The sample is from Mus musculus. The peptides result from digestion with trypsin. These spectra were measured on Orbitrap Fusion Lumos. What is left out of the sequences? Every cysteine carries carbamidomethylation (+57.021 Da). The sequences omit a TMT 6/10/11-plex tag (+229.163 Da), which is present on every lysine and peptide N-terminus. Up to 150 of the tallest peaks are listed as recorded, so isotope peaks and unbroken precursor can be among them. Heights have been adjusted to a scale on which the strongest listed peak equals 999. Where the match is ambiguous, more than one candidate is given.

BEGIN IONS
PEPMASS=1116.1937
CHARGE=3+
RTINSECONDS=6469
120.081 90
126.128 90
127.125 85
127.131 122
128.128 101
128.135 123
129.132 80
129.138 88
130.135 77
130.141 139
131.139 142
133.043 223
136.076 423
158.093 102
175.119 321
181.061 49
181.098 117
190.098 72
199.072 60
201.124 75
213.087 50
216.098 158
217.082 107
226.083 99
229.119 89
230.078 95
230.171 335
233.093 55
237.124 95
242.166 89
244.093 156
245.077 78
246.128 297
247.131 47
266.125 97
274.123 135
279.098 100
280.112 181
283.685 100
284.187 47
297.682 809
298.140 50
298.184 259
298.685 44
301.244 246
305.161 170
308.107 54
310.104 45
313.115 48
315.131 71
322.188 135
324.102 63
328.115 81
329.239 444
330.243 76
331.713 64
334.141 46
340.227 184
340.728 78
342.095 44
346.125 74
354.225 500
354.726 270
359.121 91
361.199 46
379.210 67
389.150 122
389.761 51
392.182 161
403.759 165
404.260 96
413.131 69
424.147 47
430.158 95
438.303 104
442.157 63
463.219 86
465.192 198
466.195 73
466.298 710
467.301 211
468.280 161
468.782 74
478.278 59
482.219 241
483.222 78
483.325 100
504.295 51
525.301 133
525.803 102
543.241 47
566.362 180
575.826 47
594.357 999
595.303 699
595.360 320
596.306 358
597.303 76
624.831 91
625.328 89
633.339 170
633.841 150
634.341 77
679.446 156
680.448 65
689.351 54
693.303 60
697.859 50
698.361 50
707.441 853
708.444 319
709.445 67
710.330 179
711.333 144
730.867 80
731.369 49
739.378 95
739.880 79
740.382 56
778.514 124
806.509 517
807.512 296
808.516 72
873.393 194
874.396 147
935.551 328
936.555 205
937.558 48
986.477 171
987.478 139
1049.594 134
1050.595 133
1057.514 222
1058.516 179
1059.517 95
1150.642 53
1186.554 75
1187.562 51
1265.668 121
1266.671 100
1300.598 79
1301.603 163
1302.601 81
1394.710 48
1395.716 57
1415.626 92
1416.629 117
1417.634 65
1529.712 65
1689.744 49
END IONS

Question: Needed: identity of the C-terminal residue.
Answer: Arginine (R).

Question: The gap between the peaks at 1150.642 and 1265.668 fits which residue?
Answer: Peak-to-peak difference 115.026; matches aspartate (D), residue mass 115.027.

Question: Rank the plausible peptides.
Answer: VHQLVENTDETYCIDNEALYDICFR (0.99)

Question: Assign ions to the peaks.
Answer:
y1 175.119
y2 322.188
y3 482.219
y4 595.303
y5 710.330
y6 873.393
y7 986.477
y8 1057.514
y9 1186.554
y10 1300.598
y11 1415.626
b1 329.239
b2 466.298
b3 594.357
b3^2 297.682
b4 707.441
b4^2 354.225
b5 806.509
b5^2 403.759
b6 935.551
b6^2 468.280
b7 1049.594
b7^2 525.301
b8 1150.642
b8^2 575.826
b9 1265.668
b9^2 633.339
b10 1394.710
b10^2 697.859
y1-NH3 158.093
y2-NH3 305.161
y3-NH3 465.192
y5-NH3 693.303
b9-NH3^2 624.831
b10-NH3^2 689.351
b11-H2O^2 739.378
a1 301.244
a2 438.303
a3 566.362
a4 679.446
a5 778.514
int(TD-H2O) 199.072
int(VE-CO) 201.124
int(NT) 216.098
int(TD) 217.082
int(EN-H2O) 226.083
int(VE) 229.119
int(DN) 230.078
int(EN) 244.093
int(DE) 245.077
int(CI-CO) 246.128
int(HQ) 266.125
int(CI) 274.123
int(YD) 279.098
int(CF-CO) 280.112
int(CF) 308.107
int(NEA) 315.131
int(YC) 324.102
int(TDE-H2O) 328.115
int(TDE) 346.125
int(DNE) 359.121
int(HQL) 379.210
int(CID) 389.150
int(LYD) 392.182
int(DNEA) 430.158
int(ALYD) 463.219
int(HQLV) 478.278
imm(F) 120.081
imm(C(cam)) 133.043
imm(Y) 136.076
tag ion 230.171
reporter 126.128
reporter 127.125
reporter 127.131
reporter 128.128
reporter 128.135
reporter 129.132
reporter 129.138
reporter 130.135
reporter 130.141
reporter 131.139
int(CI-CO) 13C 247.131
b3^2 13C 298.184
b3^2 13C2 298.685
b1 13C 330.243
b4^2 13C 354.726
b5^2 13C 404.260
y3-NH3 13C 466.195
b2 13C 467.301
b6^2 13C 468.782
y3 13C 483.222
b7^2 13C 525.803
b3 13C 595.360
y4 13C 596.306
b9-NH3^2 13C 625.328
b9^2 13C 633.841
b9^2 13C2 634.341
a4 13C 680.448
b10^2 13C 698.361
b4 13C 708.444
b4 13C2 709.445
y5 13C 711.333
b11-H2O^2 13C 739.880
b11-H2O^2 13C2 740.382
b5 13C 807.512
b5 13C2 808.516
y6 13C 874.396
b6 13C 936.555
b6 13C2 937.558
y7 13C 987.478
b7 13C 1050.595
y8 13C 1058.516
y8 13C2 1059.517
y9 13C 1187.562
b9 13C 1266.671
b10 13C 1395.716
y11 13C 1416.629
y11 13C2 1417.634

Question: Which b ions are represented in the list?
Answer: b1, b2, b3, b4, b5, b6, b7, b8, b9 and b10.

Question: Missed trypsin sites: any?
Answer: Zero missed sites.

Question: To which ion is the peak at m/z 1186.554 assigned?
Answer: Assignment for m/z 1186.554: y9, i.e. the last 9 residues (EALYDICFR), charge 1+.

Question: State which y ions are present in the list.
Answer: y1, y2, y3, y4, y5, y6, y7, y8, y9, y10 and y11.